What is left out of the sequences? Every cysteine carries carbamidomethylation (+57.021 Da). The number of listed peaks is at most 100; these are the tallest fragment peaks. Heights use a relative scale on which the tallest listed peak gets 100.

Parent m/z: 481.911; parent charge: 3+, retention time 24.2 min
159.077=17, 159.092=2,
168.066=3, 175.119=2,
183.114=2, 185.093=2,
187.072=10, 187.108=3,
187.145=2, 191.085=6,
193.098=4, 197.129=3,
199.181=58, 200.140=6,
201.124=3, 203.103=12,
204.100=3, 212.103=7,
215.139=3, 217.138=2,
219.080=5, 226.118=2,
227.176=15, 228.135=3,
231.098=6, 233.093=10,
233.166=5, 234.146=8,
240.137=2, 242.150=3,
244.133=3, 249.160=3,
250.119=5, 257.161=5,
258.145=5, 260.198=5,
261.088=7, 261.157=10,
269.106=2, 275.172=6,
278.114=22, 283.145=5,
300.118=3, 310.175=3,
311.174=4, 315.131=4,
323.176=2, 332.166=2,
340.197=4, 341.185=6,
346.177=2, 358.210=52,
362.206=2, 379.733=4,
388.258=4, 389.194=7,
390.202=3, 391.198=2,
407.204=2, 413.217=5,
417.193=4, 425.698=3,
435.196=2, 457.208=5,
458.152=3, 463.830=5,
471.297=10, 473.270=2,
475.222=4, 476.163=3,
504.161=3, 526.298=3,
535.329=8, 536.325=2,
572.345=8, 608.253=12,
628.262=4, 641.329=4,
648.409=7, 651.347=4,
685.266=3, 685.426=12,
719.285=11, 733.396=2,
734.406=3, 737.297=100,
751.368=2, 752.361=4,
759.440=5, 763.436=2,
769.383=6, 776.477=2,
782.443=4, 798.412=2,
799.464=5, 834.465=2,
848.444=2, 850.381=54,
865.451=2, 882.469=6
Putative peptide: TESMIIQDIHEK (0.90)
Mods: none
Theoretical neutral mass: 1442.7075 Da
Intensity explained: 8%
Precursor neutral mass: 1442.711 Da
Order not shown by the fragments: T1-E2, S3-I5, H10-K12
Identified fragments:
203.10	a2
769.38	y6
882.47	y7
231.10	b2
258.15	y2-H2O
413.22	y3
641.33	y5
752.36	y6-NH3
526.30	y4
300.12	b3-H2O
865.45	y7-NH3
751.37	y6-H2O
Apparently also in the isolation window: DAQIFIQK (2+, m/z 481.77): b2 187.07, y2 275.17, b3 315.13, y3 388.26, y4 535.33, y5 648.41

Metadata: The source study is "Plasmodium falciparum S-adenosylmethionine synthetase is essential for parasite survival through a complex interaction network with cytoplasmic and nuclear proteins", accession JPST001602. Sample conditions: organism: Plasmodium falciparum; strain: NF54; extract: streptavidin pull-down of biotinylated proteins; method: nanoLC-MS/MS Orbitrap Exploris 480 DDA positive mode. Digested with trypsin. Peptide fragmentation: HCD.